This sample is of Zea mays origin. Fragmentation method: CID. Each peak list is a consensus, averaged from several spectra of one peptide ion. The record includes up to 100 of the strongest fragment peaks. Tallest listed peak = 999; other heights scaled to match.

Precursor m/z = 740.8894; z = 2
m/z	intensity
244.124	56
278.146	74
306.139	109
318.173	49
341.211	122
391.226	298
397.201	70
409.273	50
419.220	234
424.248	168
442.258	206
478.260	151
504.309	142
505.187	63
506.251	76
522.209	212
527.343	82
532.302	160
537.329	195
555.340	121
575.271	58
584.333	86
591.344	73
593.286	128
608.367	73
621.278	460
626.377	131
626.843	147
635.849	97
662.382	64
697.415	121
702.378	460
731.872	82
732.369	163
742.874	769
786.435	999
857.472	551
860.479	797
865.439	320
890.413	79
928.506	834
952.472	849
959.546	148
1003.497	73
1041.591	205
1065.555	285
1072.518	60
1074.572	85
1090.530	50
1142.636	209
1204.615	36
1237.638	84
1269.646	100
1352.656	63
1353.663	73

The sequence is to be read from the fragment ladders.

The neutral mass calculated from the precursor m/z 740.8894 and charge 2+ is 1479.764 Da.

We read the y series from the C-terminus, starting from water plus a proton (19.018):
y2 278.146: +259.128 = a gap (could be C + R, or K + M, in either order)
y3 391.226: +113.080 = L/I
y4 478.260: +87.034 = S
y5 591.344: +113.084 = L/I
y6 662.382: +71.038 = A
y8 860.479: +198.097 = a gap (could be P + T, in either order)
y9 959.546: +99.067 = V
y10 1074.572: +115.026 = D
y11 1237.638: +163.066 = Y
y12 1352.656: +115.018 = D
Step from the last y ion to MH+: 128.12 = K

Start at 1.007 (a proton) and follow the b series from the N-terminus:
b2 244.124: +243.117 = a gap (could be D + K, or G + W, or R + S, in either order)
b4 522.209: +278.085 = a gap (could be D + Y, or M + M(+15.99), in either order)
b5 621.278: +99.069 = V
b ion 890.413: +269.135 = a gap of unknown composition
b ion 1003.497: +113.084 = L/I
b ion 1090.530: +87.033 = S
Mass difference, last b ion to MH+ minus H2O: 372.23 = a gap of unknown composition

What the steps support is KDYDV{198.097}ALSL{259.128}; they leave the rest open. Read L as L or I.

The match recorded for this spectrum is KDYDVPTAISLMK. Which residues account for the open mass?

PT accounts for the 198.097 gap (calc. 198.100).
MK accounts for the 259.128 gap (calc. 259.135).
The peptide's calculated mass is 1479.764 Da.

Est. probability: 99%
Interpreted peaks: y(2) 278.15, y(3) 391.23, y(4) 478.26, y(5) 591.34, y(6) 662.38, y(8) 860.48, y(9) 959.55, y(10) 1074.57, y(11) 1237.64, y(12) 1352.66, b(2) 244.12, b(4) 522.21, b(5) 621.28, b(8) 890.41, b(9) 1003.50, b(10) 1090.53, b(4)-17 505.19, b(10)-18 1072.52, a(5) 593.29, precursor-18^2+ 731.87, precursor-17^2+ 732.37, y(12) isotope 1353.66